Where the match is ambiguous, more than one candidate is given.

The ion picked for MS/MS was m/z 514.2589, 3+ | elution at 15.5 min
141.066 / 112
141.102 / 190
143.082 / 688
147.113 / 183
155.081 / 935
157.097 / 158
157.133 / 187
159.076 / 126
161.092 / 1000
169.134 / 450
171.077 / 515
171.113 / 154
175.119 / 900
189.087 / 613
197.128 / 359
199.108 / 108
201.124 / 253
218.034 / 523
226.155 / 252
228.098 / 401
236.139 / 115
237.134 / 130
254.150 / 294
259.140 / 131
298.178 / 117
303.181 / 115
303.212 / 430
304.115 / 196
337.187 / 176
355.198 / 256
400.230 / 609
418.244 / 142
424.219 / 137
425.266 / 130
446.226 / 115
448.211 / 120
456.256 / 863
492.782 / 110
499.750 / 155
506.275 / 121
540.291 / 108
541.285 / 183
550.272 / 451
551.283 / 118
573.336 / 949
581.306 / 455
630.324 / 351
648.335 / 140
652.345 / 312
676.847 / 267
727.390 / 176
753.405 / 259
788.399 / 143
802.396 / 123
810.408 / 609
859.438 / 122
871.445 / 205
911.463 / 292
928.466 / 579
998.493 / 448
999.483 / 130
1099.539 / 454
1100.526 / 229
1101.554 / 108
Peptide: STGPVTSTGTAYDRK (secure, 99%)
Monoisotopic mass: 1539.7529 Da
Matched intensity: 42%
Backbone bonds with an ion: 11 of 14
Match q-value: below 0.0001
Organism: Bos taurus
Precursor neutral mass: 1539.755 Da
Order not fixed by the main ion series: S1-T2, P4-V5, G9-T10
Assignments: 147.113 [y1]; 161.092 [a2]; 171.077 [b2-H2O]; 189.087 [b2]; 228.098 [b3-H2O]; 254.150 [int. GPV]; 298.178 [int. PVT]; 303.212 [y2]; 355.198 [int. TGPV]; 400.230 [y3-H2O]; 418.244 [y3]; 424.219 [b5-H2O]; 499.750 [y9^2+]; 550.272 [y10^2+]; 581.306 [y4]; 648.335 [y12^2+]; 652.345 [y5]; 676.847 [y13^2+]; 810.408 [y7]; 911.463 [y8]; 998.493 [y9]; 1099.539 [y10]

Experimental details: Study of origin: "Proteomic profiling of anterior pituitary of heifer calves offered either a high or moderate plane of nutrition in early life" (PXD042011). Species: Bos taurus. Sample conditions: material: anterior pituitary; time: 21 weeks of age. Protease: trypsin. Peptides were fragmented with HCD and the spectra were recorded on Q Exactive HF.